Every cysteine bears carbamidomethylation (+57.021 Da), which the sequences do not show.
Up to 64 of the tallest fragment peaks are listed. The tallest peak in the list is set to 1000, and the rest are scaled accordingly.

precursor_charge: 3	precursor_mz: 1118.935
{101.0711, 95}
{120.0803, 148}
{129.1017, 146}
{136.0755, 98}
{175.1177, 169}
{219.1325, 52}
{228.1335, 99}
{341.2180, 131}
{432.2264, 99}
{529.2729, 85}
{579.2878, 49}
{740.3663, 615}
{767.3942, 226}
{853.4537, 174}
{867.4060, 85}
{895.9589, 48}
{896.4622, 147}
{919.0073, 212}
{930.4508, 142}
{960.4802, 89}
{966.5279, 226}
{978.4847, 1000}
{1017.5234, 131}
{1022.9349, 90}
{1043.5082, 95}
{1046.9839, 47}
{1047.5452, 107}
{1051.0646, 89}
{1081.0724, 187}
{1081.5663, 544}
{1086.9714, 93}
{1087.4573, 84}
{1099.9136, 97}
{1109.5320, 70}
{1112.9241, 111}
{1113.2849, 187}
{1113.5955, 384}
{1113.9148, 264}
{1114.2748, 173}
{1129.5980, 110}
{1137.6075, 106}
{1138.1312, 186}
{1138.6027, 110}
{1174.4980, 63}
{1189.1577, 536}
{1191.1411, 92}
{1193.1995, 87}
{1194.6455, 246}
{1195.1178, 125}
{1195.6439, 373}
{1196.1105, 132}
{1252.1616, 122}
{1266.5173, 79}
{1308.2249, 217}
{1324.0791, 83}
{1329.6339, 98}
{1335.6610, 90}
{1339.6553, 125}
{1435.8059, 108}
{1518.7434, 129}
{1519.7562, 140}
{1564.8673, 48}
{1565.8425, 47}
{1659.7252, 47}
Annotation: 175.12 = y1 +R; 432.23 = y3 +QE; 529.27 = y4 +P; 740.37 = y6 +PN; 853.45 = y7 +I; 966.53 = y8 +I; 1081.57 = y9 +D; 1194.65 = y10 +I; 1435.81 = y12 +LK; 1564.87 = y13 +E; 919.01 = y16²⁺ +SGK; 1189.16 = y21²⁺; 978.48 = b8; 895.96 = b16²⁺; 960.48 = b17²⁺ +E; 1081.07 = b19²⁺ +LK; 1137.61 = b20²⁺ +I; 1195.12 = b21²⁺ +D; 1308.22 = b23²⁺ +II; 1112.92 = precursor-H2O³⁺; 101.07 = imm Q; 136.08 = imm Y
Top hit: IRYESLTDPSKLDSGKELKIDIIPNPQER (fairly confident, 90%)
Mods: none | Molecular formula: C147H244N40O49 | Theoretical neutral mass: 3353.7831 Da | Bonds covered: 12 of 28 | Observed mass: 3353.783 Da | Order taken from the database: I1-D8, P9-D13, S14-K16, L18-K19, P24-N25, Q27-E28

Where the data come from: Material from Homo sapiens was analysed. Recorded for this sample: extract: whole proteome; method: triplex SILAC (light/medium/heavy), basic reversed-phase fractionation, Q Exactive; silac mix: light lenalidomide 1 uM, medium lenalidomide 10 uM, heavy DMSO; fraction: 15. The digesting enzyme was trypsin. Precursors were fragmented using HCD.